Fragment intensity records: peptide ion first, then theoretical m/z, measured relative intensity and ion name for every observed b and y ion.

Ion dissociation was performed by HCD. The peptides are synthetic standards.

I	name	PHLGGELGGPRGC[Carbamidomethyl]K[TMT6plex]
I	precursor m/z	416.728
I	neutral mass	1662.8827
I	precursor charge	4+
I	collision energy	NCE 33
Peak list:
593.33|0.040 (y3)
591.29|0.180 (b6)
537.31|0.120 (y8^2)
480.77|1.000 (y7^2)
462.25|0.050 (b5)
452.26|0.130 (y6^2)
423.74|0.120 (y5^2)
405.22|0.010 (b4)
376.28|0.030 (y1)
348.20|0.020 (b3)
301.84|0.010 (y6^3)
296.15|0.020 (b6^2)
282.83|0.020 (y5^3)
235.12|0.150 (b2)
//

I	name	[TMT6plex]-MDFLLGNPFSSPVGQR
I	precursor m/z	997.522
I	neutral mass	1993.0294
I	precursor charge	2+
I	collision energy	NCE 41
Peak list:
1634.84|0.010 (b13)
1633.83|0.020 (y15)
1518.81|0.090 (y14)
1371.74|0.050 (y13)
1264.66|0.010 (b9)
1258.65|0.090 (y12)
1145.57|0.150 (y11)
1117.59|0.010 (b8)
1088.55|0.030 (y10)
1020.54|0.170 (b7)
974.51|0.190 (y9)
906.50|0.130 (b6)
877.45|0.020 (y8)
849.47|0.140 (b5)
736.39|0.380 (b4)
730.38|0.070 (y7)
643.35|0.070 (y6)
623.31|0.480 (b3)
556.32|0.160 (y5)
476.24|1.000 (b2)
361.21|0.160 (b1)
360.20|0.060 (y3)
303.18|0.030 (y2)
175.12|0.210 (y1)
//

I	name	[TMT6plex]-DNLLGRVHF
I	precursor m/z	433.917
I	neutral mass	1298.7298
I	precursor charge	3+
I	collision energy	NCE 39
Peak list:
742.43|0.050 (b5)
728.42|0.140 (y6)
685.41|0.080 (b4)
615.34|0.300 (y5)
572.32|0.330 (b3)
567.83|0.050 (b8^2)
499.30|0.040 (b7^2)
459.24|1.000 (b2)
449.77|0.520 (b6^2)
345.20|0.380 (b1)
303.15|0.180 (y2)
166.09|0.190 (y1)
//

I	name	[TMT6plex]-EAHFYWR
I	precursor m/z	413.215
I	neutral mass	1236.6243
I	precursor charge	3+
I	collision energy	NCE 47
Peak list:
671.33|0.050 (y4)
567.31|0.050 (b3)
524.26|0.100 (y3)
430.25|0.410 (b2)
361.20|0.120 (y2)
359.21|1.000 (b1)
175.12|0.350 (y1)
//

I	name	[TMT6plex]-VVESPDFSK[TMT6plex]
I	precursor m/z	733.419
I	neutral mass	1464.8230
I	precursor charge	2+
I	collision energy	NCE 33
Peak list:
1137.60|0.250 (y8)
1090.56|0.030 (b8)
1038.53|0.180 (y7)
1003.53|0.060 (b7)
909.49|0.330 (y6)
856.46|0.390 (b6)
822.46|0.500 (y5)
725.40|0.100 (y4)
644.38|0.480 (b4)
610.38|0.740 (y3)
557.35|0.700 (b3)
463.31|0.250 (y2)
455.25|0.020 (y6^2)
428.31|0.500 (b2)
411.73|0.030 (y5^2)
376.28|0.260 (y1)
329.24|1.000 (b1)
//